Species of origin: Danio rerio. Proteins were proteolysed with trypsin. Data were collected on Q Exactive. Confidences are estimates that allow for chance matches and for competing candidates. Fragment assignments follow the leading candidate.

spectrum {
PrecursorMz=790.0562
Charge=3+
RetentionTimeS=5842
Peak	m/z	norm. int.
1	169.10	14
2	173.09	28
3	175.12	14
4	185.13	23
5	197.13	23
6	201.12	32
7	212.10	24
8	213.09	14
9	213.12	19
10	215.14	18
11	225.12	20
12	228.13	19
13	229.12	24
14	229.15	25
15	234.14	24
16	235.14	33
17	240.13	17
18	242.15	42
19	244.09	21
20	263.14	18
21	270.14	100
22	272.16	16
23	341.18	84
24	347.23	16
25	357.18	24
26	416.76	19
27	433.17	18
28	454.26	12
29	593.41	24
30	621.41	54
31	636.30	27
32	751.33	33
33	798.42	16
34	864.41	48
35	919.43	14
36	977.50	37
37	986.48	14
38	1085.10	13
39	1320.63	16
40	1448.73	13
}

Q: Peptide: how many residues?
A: 20 residues.

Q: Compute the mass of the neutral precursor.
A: From (m/z − 1.00728) × 3 we get 2367.147 Da.

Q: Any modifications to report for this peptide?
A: Yes, this peptide has carbamidomethylation on C16.

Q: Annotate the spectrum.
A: 234.14 is y2; 347.23 is y3; 636.30 is y5; 751.33 is y6; 864.41 is y7; 977.50 is y8; 1320.63 is y11; 1448.73 is y12; 242.15 is b2; 357.18 is b3; 225.12 is b2-NH3; 272.16 is internal TAV

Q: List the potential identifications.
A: LQDYTAVEKDEVILDC[Carbamidomethyl]ELSK
How sure: almost certain, 99%
Could also be: none found

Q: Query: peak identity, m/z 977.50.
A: m/z 977.50, ion y8, the last 8 residues (ILDCELSK), charge 1+.

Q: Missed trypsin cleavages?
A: 1 found, after K9.

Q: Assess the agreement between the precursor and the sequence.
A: The theoretical m/z is 790.0578, which gives an error of -2.0 ppm.